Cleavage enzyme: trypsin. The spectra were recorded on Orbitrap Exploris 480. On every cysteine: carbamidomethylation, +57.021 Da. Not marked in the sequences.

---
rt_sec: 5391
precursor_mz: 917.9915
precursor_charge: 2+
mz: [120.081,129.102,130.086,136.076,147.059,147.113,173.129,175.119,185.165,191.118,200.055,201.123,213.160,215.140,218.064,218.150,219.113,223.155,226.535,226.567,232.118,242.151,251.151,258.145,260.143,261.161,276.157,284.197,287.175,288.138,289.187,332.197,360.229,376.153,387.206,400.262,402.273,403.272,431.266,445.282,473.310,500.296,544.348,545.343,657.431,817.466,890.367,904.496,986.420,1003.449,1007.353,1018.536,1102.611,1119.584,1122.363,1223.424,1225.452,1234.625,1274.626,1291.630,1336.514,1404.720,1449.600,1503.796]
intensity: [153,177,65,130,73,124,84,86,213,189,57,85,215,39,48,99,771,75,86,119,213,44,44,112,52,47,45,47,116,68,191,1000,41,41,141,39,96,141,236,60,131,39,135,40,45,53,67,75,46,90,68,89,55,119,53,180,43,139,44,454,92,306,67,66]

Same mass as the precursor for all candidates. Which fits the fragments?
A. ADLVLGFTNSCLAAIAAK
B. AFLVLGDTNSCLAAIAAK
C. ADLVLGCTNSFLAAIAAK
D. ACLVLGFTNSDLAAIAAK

The answer is B. The b and y ions that match come to 12 for A, 18 for B, 8 for C and 8 for D.

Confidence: 99%
Annotation: 120.081 is imm F | 129.102 is y1-H2O+ | 130.086 is y1-NH3+ | 147.113 is y1+ | 185.165 is int(LV-CO) | 191.118 is a2+ | 201.123 is y2-NH3+ | 213.160 is int(LV) | 218.150 is y2+ | 219.113 is b2+ | 261.161 is int(FL) | 289.187 is y3+ | 332.197 is b3+ | 360.229 is int(FLV) | 402.273 is y4+ | 403.272 is a4+ | 431.266 is b4+ | 473.310 is y5+ | 544.348 is b5+ | 657.431 is y7+ | 817.466 is y8+ | 904.496 is y9+ | 1018.536 is b10+ | 1119.584 is y11+ | 1234.625 is y12+ | 1274.626 is b12-NH3+ | 1291.630 is b12+ | 1404.720 is y14+ | 1503.796 is y15+